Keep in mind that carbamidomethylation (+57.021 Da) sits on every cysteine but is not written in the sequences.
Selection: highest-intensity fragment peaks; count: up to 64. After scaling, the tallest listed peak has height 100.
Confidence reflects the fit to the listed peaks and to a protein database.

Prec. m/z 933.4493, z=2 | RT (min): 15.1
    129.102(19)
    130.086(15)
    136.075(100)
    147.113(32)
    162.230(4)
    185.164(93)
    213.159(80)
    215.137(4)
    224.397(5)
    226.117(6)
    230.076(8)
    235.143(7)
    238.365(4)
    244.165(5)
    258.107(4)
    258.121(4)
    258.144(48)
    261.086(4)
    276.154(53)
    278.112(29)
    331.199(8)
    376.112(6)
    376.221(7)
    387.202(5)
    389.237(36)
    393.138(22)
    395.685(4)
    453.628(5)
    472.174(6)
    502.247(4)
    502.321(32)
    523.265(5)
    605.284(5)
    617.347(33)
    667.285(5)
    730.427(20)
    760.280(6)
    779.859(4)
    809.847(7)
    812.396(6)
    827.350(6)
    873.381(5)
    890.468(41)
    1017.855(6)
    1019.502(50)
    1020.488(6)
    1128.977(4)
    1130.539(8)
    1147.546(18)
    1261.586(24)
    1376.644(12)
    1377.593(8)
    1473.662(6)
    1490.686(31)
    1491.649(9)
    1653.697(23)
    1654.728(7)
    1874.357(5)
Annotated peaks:
- 147.113: y1 +K
- 276.154: y2 +E
- 389.237: y3 +I
- 502.321: y4 +L
- 617.347: y5 +D
- 730.427: y6 +L
- 890.468: y7 +C
- 1019.502: y8 +E
- 1147.546: y9 +Q
- 1261.586: y10 +N
- 1376.644: y11 +D
- 1490.686: y12 +N
- 213.159: b2 +IV
- 376.221: b3 +Y
- 605.284: b5 +ND
- 129.102: y1-H2O
- 130.086: y1-NH3
- 258.144: y2-H2O
- 1130.539: y9-NH3
- 1473.662: y12-NH3
- 185.164: a2
- 230.076: int(ND)
- 258.107: int(QE)
- 278.112: int(YN)
- 393.138: int(YND)
- 472.174: int(NDNQ)
- 136.075: Imm-Y
Best hit: IVYNDNQECLDLIEK (99%)
Modifications: only the fixed ones
Elemental formula: C80H128N20O29S
Precursor mass error: -1.9 ppm
Explained intensity: 82%
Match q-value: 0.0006
From protein: Myosin-I heavy chain (myoI, Q9U1M8)
Protein positions: 431-445
Order not fixed by the main ion series: I1-V2

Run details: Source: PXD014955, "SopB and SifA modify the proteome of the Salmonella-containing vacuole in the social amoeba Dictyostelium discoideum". The study covers Dictyostelium discoideum and Salmonella enterica subsp. enterica serovar Typhimurium str. 14028S. Recorded for this sample: fraction: gel slice 2. enzyme=trypsin. Mass spectrometer Q Exactive, fragmentation HCD.